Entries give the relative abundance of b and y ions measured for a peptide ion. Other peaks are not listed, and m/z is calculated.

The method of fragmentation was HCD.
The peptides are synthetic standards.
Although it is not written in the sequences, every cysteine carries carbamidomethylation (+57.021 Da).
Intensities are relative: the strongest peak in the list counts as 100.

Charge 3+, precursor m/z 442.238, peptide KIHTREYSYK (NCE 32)
147.113 -> 48 "y1",
310.176 -> 11 "y2",
473.735 -> 14 "y7++",
542.265 -> 100 "y8++",
560.271 -> 5 "y4",
589.801 -> 19 "b9++",
598.807 -> 71 "y9++",
946.463 -> 19 "y7"

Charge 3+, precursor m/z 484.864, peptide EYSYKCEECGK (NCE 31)
147.113 -> 5 "y1",
182.586 -> 1 "y3++",
204.134 -> 12 "y2",
247.107 -> 97 "y4++",
293.113 -> 2 "b2",
364.165 -> 26 "y3",
391.644 -> 4 "y6++",
455.691 -> 78 "y7++",
493.208 -> 18 "y4",
537.223 -> 39 "y8++",
580.739 -> 100 "y9++",
622.250 -> 18 "y5",
662.271 -> 6 "y10++",
782.281 -> 56 "y6",
910.376 -> 19 "y7",
1073.439 -> 1 "y8"

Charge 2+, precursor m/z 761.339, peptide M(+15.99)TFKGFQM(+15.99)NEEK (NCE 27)
147.113 -> 25 "y1",
249.090 -> 50 "b2",
276.155 -> 31 "y2",
396.159 -> 27 "b3",
524.254 -> 13 "b4",
563.763 -> 14 "y9++",
637.298 -> 35 "y10++",
941.403 -> 14 "y7",
998.425 -> 100 "y8",
1126.520 -> 33 "y9",
1246.523 -> 13 "b10",
1273.588 -> 22 "y10",
1375.566 -> 13 "b11"